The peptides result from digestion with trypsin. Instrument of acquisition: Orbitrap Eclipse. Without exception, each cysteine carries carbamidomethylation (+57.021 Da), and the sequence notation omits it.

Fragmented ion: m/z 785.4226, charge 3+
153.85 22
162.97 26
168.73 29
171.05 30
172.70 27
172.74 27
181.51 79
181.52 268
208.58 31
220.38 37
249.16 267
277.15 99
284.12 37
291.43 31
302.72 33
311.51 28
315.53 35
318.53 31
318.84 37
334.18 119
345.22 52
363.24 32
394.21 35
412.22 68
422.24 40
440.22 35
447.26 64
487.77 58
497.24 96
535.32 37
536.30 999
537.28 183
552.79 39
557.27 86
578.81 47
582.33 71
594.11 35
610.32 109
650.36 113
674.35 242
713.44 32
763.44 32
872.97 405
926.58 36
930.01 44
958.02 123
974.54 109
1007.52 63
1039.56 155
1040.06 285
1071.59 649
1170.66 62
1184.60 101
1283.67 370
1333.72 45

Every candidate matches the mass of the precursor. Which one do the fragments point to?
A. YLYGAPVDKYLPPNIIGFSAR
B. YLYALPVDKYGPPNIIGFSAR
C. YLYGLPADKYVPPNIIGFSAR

C
b and y ion matches: 14 for A, 12 for B and 18 for C.

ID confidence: near certain, 99%
Peak annotations: 537.28 y5, 650.36 y6, 763.44 y7, 974.54 y9, 487.77 y9 2+, 1071.59 y10, 536.30 y10 2+, 1170.66 y11, 1333.72 y12, 872.97 y16 2+, 958.02 y18 2+, 1039.56 y19 2+, 277.15 b2, 440.22 b3, 497.24 b4, 610.32 b5, 1184.60 b10, 1283.67 b11, 249.16 a2, 412.22 a3, 582.33 a5, 284.12 internal PAD, 334.18 internal LYG, 422.24 internal PPNI, 447.26 internal LYGL, 535.32 internal PPNII, 674.35 internal PADKYV, 1040.06 y19 2+ M+1